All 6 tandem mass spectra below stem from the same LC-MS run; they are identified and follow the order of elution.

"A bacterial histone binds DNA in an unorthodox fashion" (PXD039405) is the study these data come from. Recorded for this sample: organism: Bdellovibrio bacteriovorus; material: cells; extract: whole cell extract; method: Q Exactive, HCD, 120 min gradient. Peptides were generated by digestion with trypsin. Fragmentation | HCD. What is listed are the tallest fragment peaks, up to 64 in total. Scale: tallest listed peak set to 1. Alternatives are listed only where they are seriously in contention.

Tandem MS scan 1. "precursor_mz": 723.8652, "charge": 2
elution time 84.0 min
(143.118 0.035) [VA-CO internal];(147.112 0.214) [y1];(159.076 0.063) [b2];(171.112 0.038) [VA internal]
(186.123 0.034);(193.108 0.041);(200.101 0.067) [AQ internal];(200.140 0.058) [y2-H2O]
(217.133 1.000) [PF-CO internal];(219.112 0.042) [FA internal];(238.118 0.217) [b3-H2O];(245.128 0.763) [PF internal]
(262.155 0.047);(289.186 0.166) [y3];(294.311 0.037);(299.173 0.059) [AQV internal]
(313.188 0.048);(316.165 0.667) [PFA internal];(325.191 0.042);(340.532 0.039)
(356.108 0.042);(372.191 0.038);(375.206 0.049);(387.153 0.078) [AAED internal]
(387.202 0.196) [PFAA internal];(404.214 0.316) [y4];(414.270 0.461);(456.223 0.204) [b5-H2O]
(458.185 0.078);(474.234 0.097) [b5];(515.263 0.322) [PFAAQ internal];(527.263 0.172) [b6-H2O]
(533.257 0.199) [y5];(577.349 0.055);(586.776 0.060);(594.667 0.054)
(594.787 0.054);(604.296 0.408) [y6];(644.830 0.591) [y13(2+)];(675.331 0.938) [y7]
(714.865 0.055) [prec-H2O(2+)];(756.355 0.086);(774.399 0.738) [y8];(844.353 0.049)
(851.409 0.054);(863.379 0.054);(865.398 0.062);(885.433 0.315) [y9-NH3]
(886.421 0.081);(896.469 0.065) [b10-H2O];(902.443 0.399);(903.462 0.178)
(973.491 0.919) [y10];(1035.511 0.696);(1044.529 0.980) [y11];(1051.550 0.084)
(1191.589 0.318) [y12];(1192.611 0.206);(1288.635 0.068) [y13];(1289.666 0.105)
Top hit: GTPFAAQVAAEDAAK [secure]
Mods: none
Intensity explained: 76%
Cleavages seen: 11 of 14
Protein match: Small ribosomal subunit protein uS11 (rpsK, Q6MJ34)
Residues: 59-73

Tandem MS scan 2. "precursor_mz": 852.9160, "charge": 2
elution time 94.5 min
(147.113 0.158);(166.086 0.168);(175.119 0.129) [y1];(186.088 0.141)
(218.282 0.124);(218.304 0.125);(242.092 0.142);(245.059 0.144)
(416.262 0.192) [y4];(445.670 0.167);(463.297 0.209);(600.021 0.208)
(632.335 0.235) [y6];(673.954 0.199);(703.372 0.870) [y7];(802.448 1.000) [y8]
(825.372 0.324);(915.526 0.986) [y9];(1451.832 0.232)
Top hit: AENDM[Oxidation]NVLVATDVAAR [probable]
Mods: oxidation on M5
Intensity explained: 59%
Cleavages seen: 6 of 15
Protein match: ATP-dependent RNA helicase (B9G79_02180, A0A1Z3N4Q4)
Residues: 310-325

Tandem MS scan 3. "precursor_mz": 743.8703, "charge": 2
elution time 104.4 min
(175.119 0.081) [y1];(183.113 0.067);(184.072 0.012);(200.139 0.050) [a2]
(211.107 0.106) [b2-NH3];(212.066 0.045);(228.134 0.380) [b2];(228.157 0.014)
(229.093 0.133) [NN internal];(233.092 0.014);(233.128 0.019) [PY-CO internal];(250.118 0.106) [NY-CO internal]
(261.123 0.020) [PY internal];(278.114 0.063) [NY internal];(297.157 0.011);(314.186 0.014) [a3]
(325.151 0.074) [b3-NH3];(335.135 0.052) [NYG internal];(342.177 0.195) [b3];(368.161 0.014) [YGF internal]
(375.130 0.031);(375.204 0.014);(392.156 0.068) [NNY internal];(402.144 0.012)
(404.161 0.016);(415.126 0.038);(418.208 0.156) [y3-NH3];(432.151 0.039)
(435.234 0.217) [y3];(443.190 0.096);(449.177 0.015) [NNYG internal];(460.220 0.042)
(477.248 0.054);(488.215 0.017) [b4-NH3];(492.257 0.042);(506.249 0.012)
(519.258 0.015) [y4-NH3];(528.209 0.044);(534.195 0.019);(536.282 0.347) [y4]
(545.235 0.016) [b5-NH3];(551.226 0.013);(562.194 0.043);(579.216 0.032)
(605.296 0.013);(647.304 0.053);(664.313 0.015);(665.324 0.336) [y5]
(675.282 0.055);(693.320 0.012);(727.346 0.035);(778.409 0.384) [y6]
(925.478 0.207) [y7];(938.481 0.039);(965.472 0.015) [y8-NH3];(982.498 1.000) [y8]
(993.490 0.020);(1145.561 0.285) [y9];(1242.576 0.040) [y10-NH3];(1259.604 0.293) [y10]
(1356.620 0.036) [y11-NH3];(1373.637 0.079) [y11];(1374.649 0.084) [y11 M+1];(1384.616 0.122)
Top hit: INNYGFIETPYR [secure]
Mods: none
Intensity explained: 82%
Cleavages seen: 10 of 11
Protein match: DNA-directed RNA polymerase subunit beta (rpoB, Q6MJ09)
Residues: 604-615

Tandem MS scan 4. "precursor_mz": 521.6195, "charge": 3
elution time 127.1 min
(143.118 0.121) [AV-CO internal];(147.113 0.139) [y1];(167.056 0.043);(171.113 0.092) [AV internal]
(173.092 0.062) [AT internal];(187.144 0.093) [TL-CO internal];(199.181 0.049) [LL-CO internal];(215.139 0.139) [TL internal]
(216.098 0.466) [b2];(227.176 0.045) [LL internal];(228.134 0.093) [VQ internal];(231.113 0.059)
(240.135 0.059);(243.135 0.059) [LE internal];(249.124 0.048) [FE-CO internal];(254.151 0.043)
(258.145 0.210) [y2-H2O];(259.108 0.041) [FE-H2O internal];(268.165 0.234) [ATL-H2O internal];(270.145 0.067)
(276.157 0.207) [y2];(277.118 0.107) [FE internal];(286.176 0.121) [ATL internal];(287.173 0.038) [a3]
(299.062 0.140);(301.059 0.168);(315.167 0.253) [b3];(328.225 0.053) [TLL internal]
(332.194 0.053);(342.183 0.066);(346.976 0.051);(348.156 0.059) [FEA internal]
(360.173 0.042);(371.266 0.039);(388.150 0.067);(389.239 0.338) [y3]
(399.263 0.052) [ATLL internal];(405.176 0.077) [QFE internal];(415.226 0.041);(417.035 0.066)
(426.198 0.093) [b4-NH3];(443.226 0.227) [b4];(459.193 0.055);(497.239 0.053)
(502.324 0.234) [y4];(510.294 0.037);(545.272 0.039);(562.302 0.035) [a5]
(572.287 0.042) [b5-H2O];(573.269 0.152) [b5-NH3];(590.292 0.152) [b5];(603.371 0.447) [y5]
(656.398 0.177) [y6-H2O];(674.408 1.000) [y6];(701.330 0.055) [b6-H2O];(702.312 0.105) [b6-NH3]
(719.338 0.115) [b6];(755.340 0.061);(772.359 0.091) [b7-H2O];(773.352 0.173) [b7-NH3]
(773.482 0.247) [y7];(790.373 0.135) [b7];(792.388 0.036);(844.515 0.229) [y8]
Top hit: TNVQFEAVATLLEK [secure]
Mods: none
Intensity explained: 84%
Cleavages seen: 12 of 13
Protein match: Uncharacterized protein (B9G79_04000, A0A1Z3N5P7)
Residues: 426-439

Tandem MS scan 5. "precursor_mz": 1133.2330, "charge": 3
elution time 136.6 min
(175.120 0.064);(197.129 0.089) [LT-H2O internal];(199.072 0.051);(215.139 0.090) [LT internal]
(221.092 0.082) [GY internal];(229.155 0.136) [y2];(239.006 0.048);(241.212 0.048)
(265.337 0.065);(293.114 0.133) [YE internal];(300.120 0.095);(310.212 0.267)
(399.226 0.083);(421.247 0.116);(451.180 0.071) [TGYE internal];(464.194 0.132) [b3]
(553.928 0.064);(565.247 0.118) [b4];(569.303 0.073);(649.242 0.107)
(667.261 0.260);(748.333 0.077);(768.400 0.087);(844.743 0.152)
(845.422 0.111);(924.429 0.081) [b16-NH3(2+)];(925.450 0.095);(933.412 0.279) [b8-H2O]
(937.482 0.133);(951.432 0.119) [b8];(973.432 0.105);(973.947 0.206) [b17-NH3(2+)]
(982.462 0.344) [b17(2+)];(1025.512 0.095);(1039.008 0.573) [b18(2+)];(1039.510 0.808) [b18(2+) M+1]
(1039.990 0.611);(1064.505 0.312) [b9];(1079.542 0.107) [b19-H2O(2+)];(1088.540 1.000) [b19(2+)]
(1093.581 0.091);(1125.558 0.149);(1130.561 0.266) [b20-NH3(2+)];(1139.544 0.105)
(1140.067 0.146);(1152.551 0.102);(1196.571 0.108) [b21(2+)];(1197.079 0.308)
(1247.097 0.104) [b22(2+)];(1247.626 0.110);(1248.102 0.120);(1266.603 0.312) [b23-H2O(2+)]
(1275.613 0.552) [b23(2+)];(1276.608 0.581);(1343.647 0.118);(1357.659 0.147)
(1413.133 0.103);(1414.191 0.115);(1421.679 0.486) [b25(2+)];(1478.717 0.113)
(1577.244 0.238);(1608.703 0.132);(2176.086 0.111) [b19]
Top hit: YYHTADSLLSAQFEHTVLVTDTGYEILTLP [probable]
Mods: none
Intensity explained: 55%
Cleavages seen: 12 of 29
Protein match: Methionine aminopeptidase (map, Q6MNC1)
Residues: 225-254

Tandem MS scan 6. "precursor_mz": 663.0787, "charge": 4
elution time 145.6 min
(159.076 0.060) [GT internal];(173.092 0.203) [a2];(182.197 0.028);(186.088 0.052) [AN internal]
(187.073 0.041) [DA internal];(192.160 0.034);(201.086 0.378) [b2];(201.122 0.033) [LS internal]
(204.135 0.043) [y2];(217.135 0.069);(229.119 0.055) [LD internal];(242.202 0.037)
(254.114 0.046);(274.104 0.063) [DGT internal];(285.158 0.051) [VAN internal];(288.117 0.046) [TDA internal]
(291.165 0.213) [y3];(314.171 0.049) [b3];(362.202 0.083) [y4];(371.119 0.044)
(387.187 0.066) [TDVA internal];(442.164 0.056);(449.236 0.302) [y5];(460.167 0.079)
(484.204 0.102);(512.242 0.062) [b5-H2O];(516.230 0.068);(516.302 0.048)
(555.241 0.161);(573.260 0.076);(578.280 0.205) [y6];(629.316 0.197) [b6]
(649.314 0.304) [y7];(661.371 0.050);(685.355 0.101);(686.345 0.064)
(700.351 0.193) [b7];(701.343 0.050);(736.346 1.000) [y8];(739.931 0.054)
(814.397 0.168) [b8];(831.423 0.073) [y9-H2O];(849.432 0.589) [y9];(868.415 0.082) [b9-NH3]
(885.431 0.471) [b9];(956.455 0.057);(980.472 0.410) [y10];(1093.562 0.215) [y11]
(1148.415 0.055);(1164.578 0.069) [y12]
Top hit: AEITDVANAVLDGTDALMLSAESASGK [secure]
Mods: none
Intensity explained: 82%
Cleavages seen: 17 of 26
Protein match: Pyruvate kinase (pykA, Q6MLB5)
Residues: 293-319